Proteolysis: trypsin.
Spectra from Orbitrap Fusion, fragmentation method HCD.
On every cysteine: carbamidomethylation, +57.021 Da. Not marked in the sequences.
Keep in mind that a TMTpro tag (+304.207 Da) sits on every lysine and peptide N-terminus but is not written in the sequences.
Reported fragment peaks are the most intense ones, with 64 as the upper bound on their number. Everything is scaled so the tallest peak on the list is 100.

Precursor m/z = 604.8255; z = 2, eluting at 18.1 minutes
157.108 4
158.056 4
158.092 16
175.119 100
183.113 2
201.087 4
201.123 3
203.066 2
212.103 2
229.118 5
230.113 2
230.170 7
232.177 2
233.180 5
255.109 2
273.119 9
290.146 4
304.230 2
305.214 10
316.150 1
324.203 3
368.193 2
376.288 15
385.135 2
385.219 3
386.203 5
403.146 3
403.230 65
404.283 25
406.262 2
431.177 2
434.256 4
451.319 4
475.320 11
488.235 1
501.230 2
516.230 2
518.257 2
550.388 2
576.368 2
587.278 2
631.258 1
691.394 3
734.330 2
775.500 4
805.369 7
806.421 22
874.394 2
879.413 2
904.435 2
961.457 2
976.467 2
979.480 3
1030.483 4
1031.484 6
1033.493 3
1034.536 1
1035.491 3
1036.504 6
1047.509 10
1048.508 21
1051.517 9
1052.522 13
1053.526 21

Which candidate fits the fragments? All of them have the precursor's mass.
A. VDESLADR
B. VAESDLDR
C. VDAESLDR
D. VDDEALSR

Selected: B, VAESDLDR. Tally of matched b and y ions: 5 for A, 11 for B, 7 for C and 4 for D.

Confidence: confident, 99%
Marked peaks: 157.108 [y(1)-H2O] | 158.092 [y(1)-NH3] | 175.119 [y(1)] | 201.087 [internal-AE] | 201.123 [internal-DL-CO] | 203.066 [internal-SD] | 229.118 [internal-DL] | 273.119 [y(2)-NH3] | 290.146 [y(2)] | 305.214 [whole tag] | 316.150 [internal-SDL] | 376.288 [a(1)] | 385.219 [y(3)-H2O] | 386.203 [y(3)-NH3] | 403.146 [internal-AESD] | 403.230 [y(3)] | 404.283 [b(1)] | 431.177 [internal-SDLD] | 475.320 [b(2)] | 501.230 [y(4)-NH3] | 518.257 [y(4)] | 576.368 [a(3)] | 587.278 [y(5)-H2O] | 691.394 [b(4)] | 734.330 [y(6)] | 805.369 [y(7)] | 806.421 [b(5)] | 1034.536 [b(7)]